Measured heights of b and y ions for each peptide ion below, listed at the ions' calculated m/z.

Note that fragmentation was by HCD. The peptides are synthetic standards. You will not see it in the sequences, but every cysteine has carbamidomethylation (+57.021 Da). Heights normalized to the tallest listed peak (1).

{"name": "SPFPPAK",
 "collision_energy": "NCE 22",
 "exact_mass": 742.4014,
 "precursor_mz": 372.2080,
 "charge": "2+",
 "peakList": {"147.113": [0.09, "y1"],"185.092": [0.39, "b2"],"206.631": [0.03, "y4++"],"218.150": [0.01, "y2"],"280.166": [0.20, "y5++"],"315.203": [0.16, "y3"],"328.692": [0.97, "y6++"],"332.160": [0.15, "b3"],"412.255": [1.00, "y4"],"429.213": [0.02, "b4"],"526.266": [0.01, "b5"],"559.324": [0.70, "y5"],"597.303": [0.05, "b6"],"656.377": [0.07, "y6"]}}

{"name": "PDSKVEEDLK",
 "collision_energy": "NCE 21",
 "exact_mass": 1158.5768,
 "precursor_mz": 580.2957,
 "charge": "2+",
 "peakList": {"147.113": [0.17, "y1"],"213.087": [0.28, "b2"],"260.197": [1.00, "y2"],"300.119": [0.06, "b3"],"375.224": [0.06, "y3"],"428.214": [0.09, "b4"],"474.256": [0.92, "y8++"],"504.266": [0.06, "y4"],"507.243": [0.02, "b9++"],"527.282": [0.09, "b5"],"531.769": [0.11, "y9++"],"633.309": [0.10, "y5"],"656.325": [0.07, "b6"],"732.377": [0.16, "y6"],"785.368": [0.06, "b7"],"860.472": [0.05, "y7"],"900.395": [0.85, "b8"],"947.504": [0.31, "y8"],"1013.479": [0.14, "b9"],"1062.531": [0.06, "y9"]}}

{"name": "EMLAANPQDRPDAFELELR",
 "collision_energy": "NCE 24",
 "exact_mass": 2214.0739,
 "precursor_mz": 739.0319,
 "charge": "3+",
 "peakList": {"175.119": [0.01, "y1"],"261.090": [0.25, "b2"],"288.203": [0.04, "y2"],"374.174": [0.10, "b3"],"445.212": [0.05, "b4"],"516.249": [0.03, "b5"],"530.330": [0.02, "y4"],"623.333": [0.05, "y10++"],"630.292": [0.01, "b6"],"680.846": [0.03, "y11++"],"727.344": [0.04, "b7"],"744.876": [0.04, "y12++"],"793.402": [1.00, "y13++"],"850.424": [0.78, "y14++"],"877.478": [0.02, "y7"],"885.942": [0.88, "y15++"],"921.461": [0.86, "y16++"],"978.003": [0.56, "y17++"]}}

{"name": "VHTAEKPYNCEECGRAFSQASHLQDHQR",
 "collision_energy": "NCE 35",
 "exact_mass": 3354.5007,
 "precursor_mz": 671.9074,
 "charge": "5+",
 "peakList": {"175.119": [0.15, "y1"],"237.135": [1.00, "b2"],"303.178": [0.08, "y2"],"338.182": [0.09, "b3"],"382.208": [0.02, "b7++"],"398.707": [0.10, "y6++"],"409.219": [0.02, "b4"],"440.236": [0.51, "y3"],"467.236": [0.13, "y7++"],"510.752": [0.06, "y8++"],"538.262": [0.06, "b5"],"546.271": [0.04, "y9++"],"555.263": [0.17, "y4"],"633.299": [0.07, "y16+++"],"653.816": [0.06, "y11++"],"665.298": [0.12, "b11++"],"676.314": [0.05, "y17+++"],"683.322": [0.45, "y5"],"719.328": [0.05, "y18+++"],"727.350": [0.03, "y12++"],"772.671": [0.07, "y19+++"],"796.406": [0.34, "y6"],"810.686": [0.11, "y20+++"],"865.040": [0.07, "y21+++"],"891.736": [0.09, "b23+++"],"897.391": [0.28, "y22+++"],"933.465": [0.07, "y7"],"934.422": [0.05, "b24+++"],"949.445": [0.03, "y16++"],"1020.497": [0.07, "y8"],"1215.525": [0.03, "y20++"]}}

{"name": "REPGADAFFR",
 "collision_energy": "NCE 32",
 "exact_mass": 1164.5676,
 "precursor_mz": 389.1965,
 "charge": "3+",
 "peakList": {"175.119": [0.36, "y1"],"220.616": [0.02, "b4++"],"235.132": [0.04, "y3++"],"256.135": [0.01, "b5++"],"286.151": [0.45, "b2"],"313.648": [0.01, "b6++"],"322.187": [0.69, "y2"],"349.167": [0.01, "b7++"],"383.204": [0.03, "b3"],"440.225": [1.00, "b4"],"469.256": [0.74, "y3"],"511.262": [0.35, "b5"],"540.293": [0.48, "y4"],"626.289": [0.78, "b6"],"655.320": [0.33, "y5"],"697.326": [0.08, "b7"],"726.357": [0.03, "y6"],"783.378": [0.04, "y7"]}}

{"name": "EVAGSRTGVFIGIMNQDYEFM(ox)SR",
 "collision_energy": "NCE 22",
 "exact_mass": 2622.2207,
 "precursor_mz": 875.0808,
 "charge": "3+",
 "peakList": {"175.119": [0.29, "y1"],"229.118": [0.21, "b2"],"262.151": [0.32, "y2"],"409.186": [0.31, "y3"],"546.227": [0.23, "y8++"],"556.255": [0.66, "y4"],"587.814": [0.78, "b12++"],"603.248": [0.38, "y9++"],"644.356": [0.75, "b13++"],"668.768": [0.39, "y10++"],"685.297": [0.55, "y5"],"709.877": [0.37, "b14++"],"753.821": [0.32, "y12++"],"766.898": [0.18, "b15++"],"830.927": [0.78, "b16++"],"888.441": [0.28, "b17++"],"963.388": [0.94, "y7"],"969.973": [0.29, "b18++"],"1004.516": [0.48, "b10"],"1034.494": [0.31, "b19++"],"1091.446": [0.37, "y8"],"1117.600": [0.49, "b11"],"1174.621": [0.41, "b12"],"1205.489": [1.00, "y9"],"1287.706": [0.52, "b13"],"1336.530": [0.72, "y10"],"1418.746": [0.41, "b14"]}}